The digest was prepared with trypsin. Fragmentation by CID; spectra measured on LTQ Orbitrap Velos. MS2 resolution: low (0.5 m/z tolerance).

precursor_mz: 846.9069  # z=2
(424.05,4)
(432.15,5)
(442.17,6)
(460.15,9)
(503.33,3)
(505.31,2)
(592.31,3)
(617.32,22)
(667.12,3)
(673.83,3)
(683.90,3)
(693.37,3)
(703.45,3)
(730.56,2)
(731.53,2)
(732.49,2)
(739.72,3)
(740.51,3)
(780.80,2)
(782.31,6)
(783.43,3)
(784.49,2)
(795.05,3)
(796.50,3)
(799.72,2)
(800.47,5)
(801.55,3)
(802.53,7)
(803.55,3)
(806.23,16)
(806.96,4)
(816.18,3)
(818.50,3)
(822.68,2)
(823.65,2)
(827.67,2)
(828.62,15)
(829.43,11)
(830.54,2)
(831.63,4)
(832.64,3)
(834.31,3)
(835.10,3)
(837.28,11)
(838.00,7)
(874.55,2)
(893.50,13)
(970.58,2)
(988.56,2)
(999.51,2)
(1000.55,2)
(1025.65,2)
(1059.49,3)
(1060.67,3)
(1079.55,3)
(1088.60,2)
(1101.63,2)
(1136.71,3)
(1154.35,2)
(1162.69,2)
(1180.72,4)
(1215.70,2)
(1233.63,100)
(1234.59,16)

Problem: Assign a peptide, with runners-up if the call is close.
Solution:
1. SSDGLPGWSLTSSGDVK: very strong

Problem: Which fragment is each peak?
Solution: {"y5": 505.31, "y6": 592.31, "y7": 693.37, "y8": 806.23, "y9": 893.50, "y10": 1079.55, "y11": 1136.71, "y12": 1233.63, "y12^2": 617.32, "b5": 460.15, "b8": 800.47, "b11": 1101.63, "y12-H2O": 1215.70, "b5-H2O": 442.17, "b8-H2O": 782.31, "a5": 432.15, "b8-H2O+i": 783.43, "b8+i": 801.55, "y12+i": 1234.59}

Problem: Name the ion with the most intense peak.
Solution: At m/z 1233.63 the ion is y12, which denotes the last 12 residues (PGWSLTSSGDVK), charge 1+.

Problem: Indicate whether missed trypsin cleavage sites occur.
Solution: Missed sites: 0.